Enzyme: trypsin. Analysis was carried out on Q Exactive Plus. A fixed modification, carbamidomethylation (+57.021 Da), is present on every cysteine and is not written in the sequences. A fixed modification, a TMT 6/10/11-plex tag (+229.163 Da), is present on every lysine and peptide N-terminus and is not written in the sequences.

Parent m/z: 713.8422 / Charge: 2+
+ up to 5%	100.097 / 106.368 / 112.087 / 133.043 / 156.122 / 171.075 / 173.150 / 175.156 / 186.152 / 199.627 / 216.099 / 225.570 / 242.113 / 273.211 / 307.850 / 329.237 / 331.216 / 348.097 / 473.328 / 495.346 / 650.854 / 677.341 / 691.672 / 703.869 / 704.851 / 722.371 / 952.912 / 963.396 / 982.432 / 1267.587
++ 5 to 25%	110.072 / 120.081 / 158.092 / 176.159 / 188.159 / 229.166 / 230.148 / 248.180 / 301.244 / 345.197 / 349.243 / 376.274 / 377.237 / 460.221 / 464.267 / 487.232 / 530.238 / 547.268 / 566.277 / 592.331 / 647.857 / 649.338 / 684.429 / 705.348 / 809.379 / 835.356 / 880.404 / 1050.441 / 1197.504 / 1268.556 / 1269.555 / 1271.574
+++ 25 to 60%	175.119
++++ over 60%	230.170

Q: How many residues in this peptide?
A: 11 amino acid residues.

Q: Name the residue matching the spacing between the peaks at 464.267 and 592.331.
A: A gap of 128.064 fits glutamine (Q), residue mass 128.059.

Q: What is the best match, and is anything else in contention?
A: FSQGCAPGSMR (prob. 0.99)

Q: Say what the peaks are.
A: imm(R-17) 112.087, imm(F) 120.081, imm(C(cam)) 133.043, y(1)-17 158.092, y(1) 175.119, tag ion 230.170, int PGS 242.113, a(1) 349.243, b(1) 377.237, b(2) 464.267, y(5)-17 530.238, y(5) 547.268, b(3) 592.331, b(4) 649.338, b(5) 809.379, y(8) 835.356, b(6) 880.404, y(9) 963.396, y(10) 1050.441